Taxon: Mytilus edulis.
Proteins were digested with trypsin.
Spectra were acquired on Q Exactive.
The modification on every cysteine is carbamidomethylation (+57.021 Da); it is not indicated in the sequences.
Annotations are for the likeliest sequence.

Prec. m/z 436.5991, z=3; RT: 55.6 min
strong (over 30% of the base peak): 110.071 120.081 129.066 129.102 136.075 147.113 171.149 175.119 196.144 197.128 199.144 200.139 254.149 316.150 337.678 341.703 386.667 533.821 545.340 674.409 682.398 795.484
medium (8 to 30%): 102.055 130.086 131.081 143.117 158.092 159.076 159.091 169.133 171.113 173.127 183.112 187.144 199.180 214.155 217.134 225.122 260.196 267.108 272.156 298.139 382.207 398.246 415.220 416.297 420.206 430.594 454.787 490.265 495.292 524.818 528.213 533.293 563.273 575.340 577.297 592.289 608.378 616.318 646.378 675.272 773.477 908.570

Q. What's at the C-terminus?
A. Arginine, symbol R.

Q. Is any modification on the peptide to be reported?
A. The answer is no.

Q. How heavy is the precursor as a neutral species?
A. It is 1306.775 Da, since (m/z − 1.00728) × 3 gives that value.

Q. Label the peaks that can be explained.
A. 175.12 (y1 +R); 416.30 (y3 +LK); 545.34 (y4 +E); 682.40 (y5 +H); 341.70 (y5^2+); 795.48 (y6 +L); 398.25 (y6^2+); 908.57 (y7 +L); 454.79 (y7^2+); 533.82 (y9^2+ +GT); 158.09 (y1-NH3); 200.14 (y3-NH3^2+); 524.82 (y9-H2O^2+); 225.12 (b2-NH3); 382.21 (b4-H2O); 495.29 (b5-H2O); 608.38 (b6-H2O); 214.16 (a2); 430.59 (prec-H2O^3+); 102.06 (imm E); 110.07 (imm H)

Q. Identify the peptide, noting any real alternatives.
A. QIGTLLHELKR
P(correct): 99%

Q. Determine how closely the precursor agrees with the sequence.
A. With a calculated m/z of 436.5980, the error comes to +2.6 ppm.

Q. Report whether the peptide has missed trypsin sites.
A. Missed sites: 1, after K10.